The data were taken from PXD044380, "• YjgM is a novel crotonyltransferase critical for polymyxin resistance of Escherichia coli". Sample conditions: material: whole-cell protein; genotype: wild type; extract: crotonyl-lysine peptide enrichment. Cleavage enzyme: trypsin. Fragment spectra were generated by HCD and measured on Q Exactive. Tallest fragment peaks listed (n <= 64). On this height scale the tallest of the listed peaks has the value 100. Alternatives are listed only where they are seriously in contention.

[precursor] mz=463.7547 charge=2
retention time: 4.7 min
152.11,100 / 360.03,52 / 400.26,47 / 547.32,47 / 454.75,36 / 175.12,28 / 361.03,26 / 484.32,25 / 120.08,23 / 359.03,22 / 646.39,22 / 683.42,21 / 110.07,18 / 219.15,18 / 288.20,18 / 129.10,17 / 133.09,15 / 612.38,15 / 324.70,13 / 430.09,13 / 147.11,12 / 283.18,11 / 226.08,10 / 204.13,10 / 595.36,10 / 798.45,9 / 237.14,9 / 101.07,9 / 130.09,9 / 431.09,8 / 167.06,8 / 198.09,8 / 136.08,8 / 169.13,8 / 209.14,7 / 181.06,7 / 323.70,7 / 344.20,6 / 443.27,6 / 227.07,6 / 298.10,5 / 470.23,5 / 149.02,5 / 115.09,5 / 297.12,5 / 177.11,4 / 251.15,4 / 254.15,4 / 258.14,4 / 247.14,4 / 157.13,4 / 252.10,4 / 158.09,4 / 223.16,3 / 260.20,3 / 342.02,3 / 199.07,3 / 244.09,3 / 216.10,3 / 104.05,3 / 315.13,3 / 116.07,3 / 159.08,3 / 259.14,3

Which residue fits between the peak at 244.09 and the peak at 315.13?
The two peaks differ by 71.04; this matches alanine (A), residue mass 71.04.

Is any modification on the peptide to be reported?
Yes (crotonylation on K5).

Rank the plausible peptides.
QDAQK[Crotonyl]LR (0.99)

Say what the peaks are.
175.12: y1
288.20: y2
484.32: y3
612.38: y4
683.42: y5
798.45: y6
244.09: b2
315.13: b3
158.09: y1-NH3
595.36: y4-NH3
226.08: b2-H2O
227.07: b2-NH3
297.12: b3-H2O
298.10: b3-NH3
101.07: a1
216.10: a2
454.75: p-H2O²⁺

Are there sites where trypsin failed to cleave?
No missed sites.